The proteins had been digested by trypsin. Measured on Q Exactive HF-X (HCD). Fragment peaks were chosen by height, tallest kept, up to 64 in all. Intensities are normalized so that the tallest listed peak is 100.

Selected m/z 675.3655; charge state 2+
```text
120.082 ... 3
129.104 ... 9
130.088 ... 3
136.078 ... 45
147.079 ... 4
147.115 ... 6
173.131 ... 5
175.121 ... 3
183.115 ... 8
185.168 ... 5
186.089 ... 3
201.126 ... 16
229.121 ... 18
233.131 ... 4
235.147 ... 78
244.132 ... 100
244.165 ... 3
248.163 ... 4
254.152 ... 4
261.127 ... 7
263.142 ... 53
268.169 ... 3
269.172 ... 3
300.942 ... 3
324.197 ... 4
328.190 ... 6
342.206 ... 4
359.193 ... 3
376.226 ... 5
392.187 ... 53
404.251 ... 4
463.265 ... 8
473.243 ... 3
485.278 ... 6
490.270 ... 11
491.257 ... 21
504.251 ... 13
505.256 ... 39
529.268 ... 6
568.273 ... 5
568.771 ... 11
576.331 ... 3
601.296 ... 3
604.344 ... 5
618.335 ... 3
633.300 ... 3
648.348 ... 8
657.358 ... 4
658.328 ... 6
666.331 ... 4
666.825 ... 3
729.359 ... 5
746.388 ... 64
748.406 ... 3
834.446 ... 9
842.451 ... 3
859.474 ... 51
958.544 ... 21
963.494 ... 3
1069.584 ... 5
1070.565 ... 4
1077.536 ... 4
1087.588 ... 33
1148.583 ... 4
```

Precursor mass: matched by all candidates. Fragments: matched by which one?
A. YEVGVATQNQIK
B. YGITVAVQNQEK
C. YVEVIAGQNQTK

Choice C, YVEVIAGQNQTK.

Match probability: 99%
Ion assignments:
| m/z | ion |
|---|---|
| 235.147 | a2 |
| 746.388 | y7 |
| 263.142 | b2 |
| 392.187 | b3 |
| 859.474 | y8 |
| 136.078 | Y immonium |
| 1087.588 | y10 |
| 491.257 | b4 |
| 958.544 | y9 |
| 229.121 | VE internal |
| 490.270 | y4 |
| 129.104 | y1-H2O |
| 147.115 | y1 |
| 658.328 | y6-NH3 |
| 328.190 | VEV internal |
| 729.359 | y7-NH3 |
| 376.226 | y3 |
| 604.344 | b5 |
| 1069.584 | y10-H2O |
| 324.197 | EVI-H2O internal |
| 248.163 | y2 |
| 342.206 | EVI internal |
| 1070.565 | y10-NH3 |
| 473.243 | b4-H2O |
| 842.451 | b8-H2O |
| 618.335 | y5 |
| 130.088 | y1-NH3 |
| 186.089 | GQ internal |
| 359.193 | y3-NH3 |
| 601.296 | y5-NH3 |
Further peaks fit a co-eluting peptide: LSANESVYGPSPK, charge 2, m/z 674.85; its peaks: b2 201.126, y5 485.278, y6 648.348, y8 834.446, y9 963.494, y10 1077.536